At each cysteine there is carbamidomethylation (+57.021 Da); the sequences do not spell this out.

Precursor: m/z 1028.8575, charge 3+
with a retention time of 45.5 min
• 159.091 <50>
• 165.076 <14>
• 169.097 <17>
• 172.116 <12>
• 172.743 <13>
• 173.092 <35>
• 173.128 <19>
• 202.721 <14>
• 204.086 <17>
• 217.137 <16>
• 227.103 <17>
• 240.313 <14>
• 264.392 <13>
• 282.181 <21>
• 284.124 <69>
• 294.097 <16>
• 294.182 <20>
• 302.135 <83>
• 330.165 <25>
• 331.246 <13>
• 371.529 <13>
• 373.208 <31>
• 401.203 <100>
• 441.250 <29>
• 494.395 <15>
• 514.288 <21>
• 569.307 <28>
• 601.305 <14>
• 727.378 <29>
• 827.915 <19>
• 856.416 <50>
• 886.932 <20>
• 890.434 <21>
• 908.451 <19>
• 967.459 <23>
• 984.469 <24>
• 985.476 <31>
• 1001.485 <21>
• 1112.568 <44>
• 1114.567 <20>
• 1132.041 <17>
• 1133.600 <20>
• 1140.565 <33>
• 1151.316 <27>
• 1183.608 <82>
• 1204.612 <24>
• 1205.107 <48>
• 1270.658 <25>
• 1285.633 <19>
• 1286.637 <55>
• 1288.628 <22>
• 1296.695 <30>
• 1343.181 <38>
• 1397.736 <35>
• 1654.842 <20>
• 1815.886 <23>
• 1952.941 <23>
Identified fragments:
b_4 401.203
b_3 302.135
y_11 1183.608
b_3-H2O 284.124
y_8 856.416
imm. W 159.091
y_21++ iso1 1205.107
y_10 1112.568
y_13 1397.736
b_2 173.092
y_20++ 1140.565
a_4 373.208
y_12 1296.695
y_3 441.250
y_7 727.378
y_5 569.307
TEV internal 330.165
y_21++ 1204.612
y_9 984.469
y_9-NH3 967.459
b_5 514.288
y_2 294.182
y_15 1654.842
y_20-NH3++ 1132.041
Sequence: ATEVIYKNTLHCWATIAKQEGTGAFFK
Probability correct: 99%
Elemental formula: C141H214N36O40S
Precursor error: -1.0 ppm
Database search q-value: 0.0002
From protein: ADP,ATP carrier protein (sesB, Q26365)
Protein positions: 260-286
Species: Drosophila melanogaster

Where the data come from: Taxonomy: Drosophila melanogaster. Sample details: material: ovary; extract: streptavidin-enriched biotinylated peptides. Protein digestion was performed with trypsin. Which instrument and fragmentation? Orbitrap Eclipse and HCD.